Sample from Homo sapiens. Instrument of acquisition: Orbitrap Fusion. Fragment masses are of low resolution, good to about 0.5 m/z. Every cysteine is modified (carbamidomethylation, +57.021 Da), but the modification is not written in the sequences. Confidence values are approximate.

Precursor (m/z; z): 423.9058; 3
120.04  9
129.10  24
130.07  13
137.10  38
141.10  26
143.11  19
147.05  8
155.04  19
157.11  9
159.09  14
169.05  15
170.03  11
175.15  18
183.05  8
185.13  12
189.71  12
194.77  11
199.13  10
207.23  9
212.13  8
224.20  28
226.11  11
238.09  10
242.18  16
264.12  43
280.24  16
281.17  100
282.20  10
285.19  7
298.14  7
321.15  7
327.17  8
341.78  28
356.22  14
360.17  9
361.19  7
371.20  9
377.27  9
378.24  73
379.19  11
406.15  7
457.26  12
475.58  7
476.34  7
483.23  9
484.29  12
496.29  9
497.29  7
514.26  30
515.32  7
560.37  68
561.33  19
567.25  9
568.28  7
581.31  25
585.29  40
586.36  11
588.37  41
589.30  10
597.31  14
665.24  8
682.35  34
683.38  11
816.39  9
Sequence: NR[+10.0083]PPLPAGTNSK[+8.0142]
How sure: 0.99
Chemical formula: C41[13C]12H90N12[15N]6O17 | Precursor error: -0.0 ppm | Share of listed intensity explained: 62% | Bonds covered: 10 of 11 | Source protein: Lamina-associated polypeptide 2, isoform alpha (TMPO, P42166) | Protein's organism: Homo sapiens
Ions assigned:
120.04  9 unassigned
129.10  24 unassigned
130.07  13 unassigned
137.10  38 y1-H2O
141.10  26 b2++
143.11  19 unassigned
147.05  8 unassigned
155.04  19 y1
157.11  9 unassigned
159.09  14 unassigned
169.05  15 unassigned
170.03  11 unassigned
175.15  18 unassigned
183.05  8 unassigned
185.13  12 unassigned
189.71  12 b3++
194.77  11 unassigned
199.13  10 unassigned
207.23  9 unassigned
212.13  8 unassigned
224.20  28 y2-H2O
226.11  11 unassigned
238.09  10 b4++
242.18  16 y2
264.12  43 b2-NH3
280.24  16 unassigned
281.17  100 b2
282.20  10 unassigned
285.19  7 unassigned
298.14  7 unassigned
321.15  7 unassigned
327.17  8 unassigned
341.78  28 y7++
356.22  14 y3
360.17  9 b3-H2O
361.19  7 unassigned
371.20  9 unassigned
377.27  9 unassigned
378.24  73 b3
379.19  11 b3 isotope
406.15  7 unassigned
457.26  12 y4
475.58  7 unassigned
476.34  7 unassigned
483.23  9 unassigned
484.29  12 unassigned
496.29  9 y5-H2O
497.29  7 unassigned
514.26  30 y5
515.32  7 y5 isotope
560.37  68 a5
561.33  19 unassigned
567.25  9 unassigned
568.28  7 unassigned
581.31  25 unassigned
585.29  40 y6
586.36  11 y6 isotope
588.37  41 b5
589.30  10 b5 isotope
597.31  14 unassigned
665.24  8 unassigned
682.35  34 y7
683.38  11 y7 isotope
816.39  9 unassigned